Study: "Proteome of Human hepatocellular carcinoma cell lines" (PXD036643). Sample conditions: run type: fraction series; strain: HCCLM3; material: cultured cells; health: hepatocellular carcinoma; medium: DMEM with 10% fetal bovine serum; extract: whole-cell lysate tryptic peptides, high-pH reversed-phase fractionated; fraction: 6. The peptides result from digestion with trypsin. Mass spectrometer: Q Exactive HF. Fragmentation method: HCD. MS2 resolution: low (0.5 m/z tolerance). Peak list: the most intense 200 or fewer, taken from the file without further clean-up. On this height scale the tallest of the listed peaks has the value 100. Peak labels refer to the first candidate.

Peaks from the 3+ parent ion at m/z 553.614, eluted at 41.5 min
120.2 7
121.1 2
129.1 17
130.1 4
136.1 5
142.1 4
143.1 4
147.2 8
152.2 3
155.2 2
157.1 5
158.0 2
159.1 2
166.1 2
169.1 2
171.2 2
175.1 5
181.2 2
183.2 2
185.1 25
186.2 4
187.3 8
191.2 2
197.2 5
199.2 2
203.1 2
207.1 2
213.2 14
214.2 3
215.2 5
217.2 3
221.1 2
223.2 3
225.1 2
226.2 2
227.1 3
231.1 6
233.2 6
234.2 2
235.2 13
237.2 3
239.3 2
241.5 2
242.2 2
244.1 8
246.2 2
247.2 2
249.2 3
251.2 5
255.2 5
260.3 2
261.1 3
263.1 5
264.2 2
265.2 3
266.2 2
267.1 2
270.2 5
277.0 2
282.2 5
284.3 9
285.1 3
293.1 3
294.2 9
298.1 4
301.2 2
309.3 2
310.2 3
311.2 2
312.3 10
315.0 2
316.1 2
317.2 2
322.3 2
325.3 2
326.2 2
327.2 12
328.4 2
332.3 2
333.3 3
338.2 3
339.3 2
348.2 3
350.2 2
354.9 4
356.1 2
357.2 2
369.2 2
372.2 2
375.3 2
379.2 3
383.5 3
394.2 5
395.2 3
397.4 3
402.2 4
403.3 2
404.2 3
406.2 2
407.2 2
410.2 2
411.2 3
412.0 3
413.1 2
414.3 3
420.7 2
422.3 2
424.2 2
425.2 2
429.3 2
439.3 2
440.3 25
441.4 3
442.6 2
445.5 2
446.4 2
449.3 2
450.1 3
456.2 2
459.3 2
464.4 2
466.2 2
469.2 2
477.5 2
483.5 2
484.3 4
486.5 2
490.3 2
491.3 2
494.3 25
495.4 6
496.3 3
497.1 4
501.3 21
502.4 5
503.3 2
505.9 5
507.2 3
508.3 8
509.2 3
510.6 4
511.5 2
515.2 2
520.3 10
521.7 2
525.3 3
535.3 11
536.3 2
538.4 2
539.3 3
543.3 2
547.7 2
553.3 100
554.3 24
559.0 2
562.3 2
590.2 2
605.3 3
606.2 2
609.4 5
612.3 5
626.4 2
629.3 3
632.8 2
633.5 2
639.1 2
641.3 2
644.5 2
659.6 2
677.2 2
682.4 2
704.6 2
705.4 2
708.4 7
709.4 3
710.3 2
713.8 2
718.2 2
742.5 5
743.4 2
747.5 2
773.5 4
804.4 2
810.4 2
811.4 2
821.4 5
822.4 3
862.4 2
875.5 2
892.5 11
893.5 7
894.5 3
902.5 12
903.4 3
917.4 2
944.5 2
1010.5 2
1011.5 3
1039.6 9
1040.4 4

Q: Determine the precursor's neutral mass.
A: A neutral mass of 1657.820 Da follows from (m/z − 1.00728) × 3.

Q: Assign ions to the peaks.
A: y1 175.1, y3 333.3, y4 404.2, y5 501.3, y6 629.3, y7 742.5, y8 902.5, y9 1039.6, y9^2 520.3, y13^2 773.5, b2 215.2, b4 507.2, b7 917.4, imm(Y) 136.1, y5 iso1 502.4, y7 iso1 743.4, y8 iso1 903.4, y9 iso1 1040.4

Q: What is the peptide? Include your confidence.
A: LTEYIHC(cam)LQPATGR 99%

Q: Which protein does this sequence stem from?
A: Nuclear envelope phosphatase-regulatory subunit 1 (CNEP1R1, Q8N9A8), residues 17 to 30.

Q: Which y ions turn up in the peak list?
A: y1, y3, y4, y5, y6, y7, y8, y9 and y13.

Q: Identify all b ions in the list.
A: b2, b4 and b7.

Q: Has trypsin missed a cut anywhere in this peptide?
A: No.